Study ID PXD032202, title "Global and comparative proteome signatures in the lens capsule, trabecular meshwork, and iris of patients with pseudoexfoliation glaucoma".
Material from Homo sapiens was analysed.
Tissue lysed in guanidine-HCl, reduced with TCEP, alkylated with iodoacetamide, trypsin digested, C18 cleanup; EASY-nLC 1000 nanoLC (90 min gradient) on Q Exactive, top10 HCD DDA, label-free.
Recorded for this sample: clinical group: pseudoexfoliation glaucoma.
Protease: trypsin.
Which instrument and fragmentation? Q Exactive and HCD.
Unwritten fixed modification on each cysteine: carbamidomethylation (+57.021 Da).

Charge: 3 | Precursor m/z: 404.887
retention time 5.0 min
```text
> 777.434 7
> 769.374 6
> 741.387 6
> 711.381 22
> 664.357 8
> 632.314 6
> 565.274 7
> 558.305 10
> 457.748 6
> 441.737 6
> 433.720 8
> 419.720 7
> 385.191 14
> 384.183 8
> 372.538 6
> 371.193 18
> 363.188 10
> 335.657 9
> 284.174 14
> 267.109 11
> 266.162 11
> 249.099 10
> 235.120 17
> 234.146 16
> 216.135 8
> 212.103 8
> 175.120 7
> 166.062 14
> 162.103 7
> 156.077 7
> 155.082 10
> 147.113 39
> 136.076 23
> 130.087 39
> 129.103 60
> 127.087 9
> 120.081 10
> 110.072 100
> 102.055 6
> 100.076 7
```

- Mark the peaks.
  - H immonium, 110.072
- F immonium, 120.081
- y1-H2O, 129.103
- y1-NH3, 130.087
- y1, 147.113
- y2-H2O, 216.135
- y2, 234.146
- b2, 235.120
- y9+++, 372.538
- b6++, 384.183
- b7++, 433.720
- y9++, 558.305

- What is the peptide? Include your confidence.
  PHNDRFVLSK
Assignment confidence: 99%
Competing matches: nothing close